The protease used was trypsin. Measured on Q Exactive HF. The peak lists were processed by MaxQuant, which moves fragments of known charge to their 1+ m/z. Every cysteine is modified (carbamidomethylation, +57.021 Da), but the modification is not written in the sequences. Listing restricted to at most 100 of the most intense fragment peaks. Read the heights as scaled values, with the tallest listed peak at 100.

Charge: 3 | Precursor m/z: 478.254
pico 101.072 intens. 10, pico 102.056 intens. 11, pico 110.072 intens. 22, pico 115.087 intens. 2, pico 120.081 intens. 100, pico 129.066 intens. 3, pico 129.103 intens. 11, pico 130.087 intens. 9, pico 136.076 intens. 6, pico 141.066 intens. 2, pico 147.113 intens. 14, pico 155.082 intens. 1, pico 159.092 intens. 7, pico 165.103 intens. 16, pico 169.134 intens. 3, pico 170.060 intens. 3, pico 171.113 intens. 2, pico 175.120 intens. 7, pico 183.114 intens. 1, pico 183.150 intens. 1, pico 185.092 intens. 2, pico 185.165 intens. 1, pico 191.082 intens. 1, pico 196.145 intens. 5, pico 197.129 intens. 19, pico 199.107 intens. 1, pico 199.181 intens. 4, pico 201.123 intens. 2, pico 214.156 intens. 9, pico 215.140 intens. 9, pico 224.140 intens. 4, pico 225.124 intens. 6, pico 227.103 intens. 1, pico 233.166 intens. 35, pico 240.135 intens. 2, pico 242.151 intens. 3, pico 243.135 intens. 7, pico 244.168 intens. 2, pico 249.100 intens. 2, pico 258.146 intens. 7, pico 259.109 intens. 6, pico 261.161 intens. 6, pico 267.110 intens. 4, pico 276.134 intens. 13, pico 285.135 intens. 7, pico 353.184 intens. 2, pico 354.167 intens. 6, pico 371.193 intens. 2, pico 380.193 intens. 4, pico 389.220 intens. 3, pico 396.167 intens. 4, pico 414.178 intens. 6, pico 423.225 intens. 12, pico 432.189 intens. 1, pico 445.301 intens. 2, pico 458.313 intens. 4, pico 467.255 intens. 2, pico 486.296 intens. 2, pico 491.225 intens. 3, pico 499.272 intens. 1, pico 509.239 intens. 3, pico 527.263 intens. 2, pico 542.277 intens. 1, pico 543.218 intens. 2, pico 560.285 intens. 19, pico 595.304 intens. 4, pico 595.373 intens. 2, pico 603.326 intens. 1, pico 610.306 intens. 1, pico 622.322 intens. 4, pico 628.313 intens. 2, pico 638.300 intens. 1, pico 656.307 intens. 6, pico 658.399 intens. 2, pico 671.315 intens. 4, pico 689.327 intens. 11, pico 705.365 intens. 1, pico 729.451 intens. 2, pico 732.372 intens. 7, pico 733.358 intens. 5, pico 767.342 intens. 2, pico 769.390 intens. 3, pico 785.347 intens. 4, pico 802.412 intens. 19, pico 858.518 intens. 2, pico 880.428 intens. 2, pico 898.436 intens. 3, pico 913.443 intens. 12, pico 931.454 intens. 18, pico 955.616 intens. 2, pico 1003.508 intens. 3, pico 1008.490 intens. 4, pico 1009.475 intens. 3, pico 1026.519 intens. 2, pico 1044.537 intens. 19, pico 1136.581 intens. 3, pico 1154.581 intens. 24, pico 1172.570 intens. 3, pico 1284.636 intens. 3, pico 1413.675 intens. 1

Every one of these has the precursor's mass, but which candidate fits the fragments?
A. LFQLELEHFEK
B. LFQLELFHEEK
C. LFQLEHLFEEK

LFQLELEHFEK, listed as A.

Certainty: almost certain
What each peak is: Imm-Q at 101.072, Imm-E at 102.056, Imm-H at 110.072, Imm-F at 120.081, y1-H2O at 129.103, y1-NH3 at 130.087, y1 at 147.113, int(QL-CO) at 214.156, int(LE-CO) at 215.140, int(LE-H2O) at 225.124, a2 at 233.166, int(QL) at 242.151, int(LE) at 243.135, int(EH-H2O) at 249.100, y2-H2O at 258.146, b2 at 261.161, int(EH) at 267.110, int(FQ) at 276.134, int(HF) at 285.135, int(QLE-H2O) at 353.184, int(QLE) at 371.193, int(LEH) at 380.193, b3 at 389.220, int(EHF-H2O) at 396.167, int(EHF) at 414.178, y3 at 423.225, int(ELEH) at 509.239, int(LEHF) at 527.263, y4-H2O at 542.277, int(EHFE) at 543.218, y4 at 560.285, y5-H2O at 671.315, y5 at 689.327, y6 at 802.412, y7-H2O at 913.443, y7 at 931.454, y8 at 1044.537, y9-H2O at 1154.581